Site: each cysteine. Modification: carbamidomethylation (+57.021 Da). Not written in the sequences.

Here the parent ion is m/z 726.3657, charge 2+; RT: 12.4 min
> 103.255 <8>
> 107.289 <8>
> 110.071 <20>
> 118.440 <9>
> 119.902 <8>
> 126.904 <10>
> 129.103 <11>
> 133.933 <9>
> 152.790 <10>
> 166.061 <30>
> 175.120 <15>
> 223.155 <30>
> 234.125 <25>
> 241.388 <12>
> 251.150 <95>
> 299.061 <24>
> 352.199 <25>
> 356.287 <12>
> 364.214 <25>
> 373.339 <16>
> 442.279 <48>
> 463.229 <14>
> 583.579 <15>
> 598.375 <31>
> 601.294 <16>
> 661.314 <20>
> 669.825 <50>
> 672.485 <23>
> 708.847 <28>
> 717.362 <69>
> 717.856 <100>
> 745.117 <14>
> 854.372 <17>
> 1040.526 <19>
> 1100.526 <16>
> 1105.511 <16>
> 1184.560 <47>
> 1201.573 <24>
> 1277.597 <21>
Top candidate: IHTEEDERPIGR - 99%
Modified residues: none
Mass error: +0.3 ppm
Share of listed intensity explained: 67%
Bond coverage: 7 of 11
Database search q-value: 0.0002
Protein's organism: Vibrio cholerae
Fragment assignments:
> 103.255 <8> "unassigned"
> 107.289 <8> "unassigned"
> 110.071 <20> "H immonium"
> 118.440 <9> "unassigned"
> 119.902 <8> "unassigned"
> 126.904 <10> "unassigned"
> 129.103 <11> "unassigned"
> 133.933 <9> "unassigned"
> 152.790 <10> "unassigned"
> 166.061 <30> "unassigned"
> 175.120 <15> "y_1"
> 223.155 <30> "a_2"
> 234.125 <25> "unassigned"
> 241.388 <12> "unassigned"
> 251.150 <95> "b_2"
> 299.061 <24> "unassigned"
> 352.199 <25> "b_3"
> 356.287 <12> "unassigned"
> 364.214 <25> "y_6^2"
> 373.339 <16> "unassigned"
> 442.279 <48> "y_4"
> 463.229 <14> "b_4-18"
> 583.579 <15> "unassigned"
> 598.375 <31> "y_5"
> 601.294 <16> "y_10^2"
> 661.314 <20> "y_11-17^2"
> 669.825 <50> "y_11^2"
> 672.485 <23> "unassigned"
> 708.847 <28> "unassigned"
> 717.362 <69> "prec-18^2"
> 717.856 <100> "prec-17^2"
> 745.117 <14> "unassigned"
> 854.372 <17> "unassigned"
> 1040.526 <19> "unassigned"
> 1100.526 <16> "y_9"
> 1105.511 <16> "unassigned"
> 1184.560 <47> "y_10-17"
> 1201.573 <24> "y_10"
> 1277.597 <21> "b_11"

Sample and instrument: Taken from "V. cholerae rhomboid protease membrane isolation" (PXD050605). Sample species: Vibrio cholerae O1 biovar El Tor str. N16961. Sample conditions: strain: N16961; material: membrane fraction; fraction: gel band 10. Protease used: trypsin. Instrument of acquisition: Orbitrap Fusion Lumos.